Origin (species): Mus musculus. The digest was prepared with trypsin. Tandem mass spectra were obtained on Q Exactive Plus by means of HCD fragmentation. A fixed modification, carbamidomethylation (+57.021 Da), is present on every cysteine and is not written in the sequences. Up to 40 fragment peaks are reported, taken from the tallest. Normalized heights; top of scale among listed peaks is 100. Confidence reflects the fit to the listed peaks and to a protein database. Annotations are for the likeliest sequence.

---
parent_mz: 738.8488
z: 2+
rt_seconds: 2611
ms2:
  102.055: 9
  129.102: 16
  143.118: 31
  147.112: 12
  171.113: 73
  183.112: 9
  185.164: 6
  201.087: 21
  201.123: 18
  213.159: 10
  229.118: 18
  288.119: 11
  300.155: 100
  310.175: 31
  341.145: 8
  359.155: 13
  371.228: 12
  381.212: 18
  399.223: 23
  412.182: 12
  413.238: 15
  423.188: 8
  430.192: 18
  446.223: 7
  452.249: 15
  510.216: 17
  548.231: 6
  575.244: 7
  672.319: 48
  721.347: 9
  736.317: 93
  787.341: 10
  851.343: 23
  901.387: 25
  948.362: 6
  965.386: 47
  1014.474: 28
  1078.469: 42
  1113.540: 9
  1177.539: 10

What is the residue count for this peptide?
13 residues long.

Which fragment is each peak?
y1 147.112; y3 423.188; y4 510.216; y6 736.317; y7 851.343; y8 965.386; y9 1078.469; y10 1177.539; b2 171.113; b3 300.155; b4 399.223; y1-18 129.102; y4-64 446.223; y6-64 672.319; y7-64 787.341; y8-64 901.387; y8-17 948.362; y9-64 1014.474; y10-64 1113.540; b4-18 381.212; a2 143.118; a4 371.228; int VL-28 185.164; int AE 201.087; int EV-28 201.123; int VL 213.159; int EV 229.118; int AEVL 413.238; imm(E) 102.055

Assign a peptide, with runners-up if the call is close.
VAEVLNDPESM(+15.99)EK, probability 99%

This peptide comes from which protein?
Kinesin light chain 1 (Klc1, O88447), residues 505 to 517.